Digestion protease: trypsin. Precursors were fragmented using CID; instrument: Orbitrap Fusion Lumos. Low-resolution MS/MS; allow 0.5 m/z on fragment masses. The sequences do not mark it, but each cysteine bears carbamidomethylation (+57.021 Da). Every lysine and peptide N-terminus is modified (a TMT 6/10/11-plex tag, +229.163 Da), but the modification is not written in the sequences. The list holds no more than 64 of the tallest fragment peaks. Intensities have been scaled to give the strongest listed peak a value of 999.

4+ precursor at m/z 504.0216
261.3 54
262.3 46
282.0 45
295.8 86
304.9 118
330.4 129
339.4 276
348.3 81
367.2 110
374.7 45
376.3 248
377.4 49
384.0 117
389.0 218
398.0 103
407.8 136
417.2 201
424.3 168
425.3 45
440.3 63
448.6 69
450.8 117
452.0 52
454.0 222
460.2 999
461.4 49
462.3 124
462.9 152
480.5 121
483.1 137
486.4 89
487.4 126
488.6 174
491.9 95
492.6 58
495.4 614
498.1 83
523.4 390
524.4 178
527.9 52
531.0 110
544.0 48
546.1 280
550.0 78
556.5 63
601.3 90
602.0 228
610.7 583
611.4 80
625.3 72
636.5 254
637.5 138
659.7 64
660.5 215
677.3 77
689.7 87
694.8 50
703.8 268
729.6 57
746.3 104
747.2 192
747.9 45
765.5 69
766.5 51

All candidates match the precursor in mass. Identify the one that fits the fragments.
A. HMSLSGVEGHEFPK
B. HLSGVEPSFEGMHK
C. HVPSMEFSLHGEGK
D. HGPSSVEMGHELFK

D, peptide HGPSSVEMGHELFK. Number of matched b and y ions: 5 for A, 5 for B, 5 for C and 29 for D.

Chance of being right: 99%
Interpreted peaks:
m/z 376.3: y1
m/z 523.4: y2
m/z 636.5: y3
m/z 765.5: y4
m/z 480.5: y6++
m/z 546.1: y7++
m/z 610.7: y8++
m/z 703.8: y10++
m/z 747.2: y11++
m/z 367.2: b1
m/z 424.3: b2
m/z 304.9: b4++
m/z 348.3: b5++
m/z 398.0: b6++
m/z 462.3: b7++
m/z 527.9: b8++
m/z 556.5: b9++
m/z 689.7: b11++
m/z 460.2: b11+++
m/z 377.4: y1 iso1
m/z 425.3: b2 iso1
m/z 524.4: y2 iso1
m/z 637.5: y3 iso1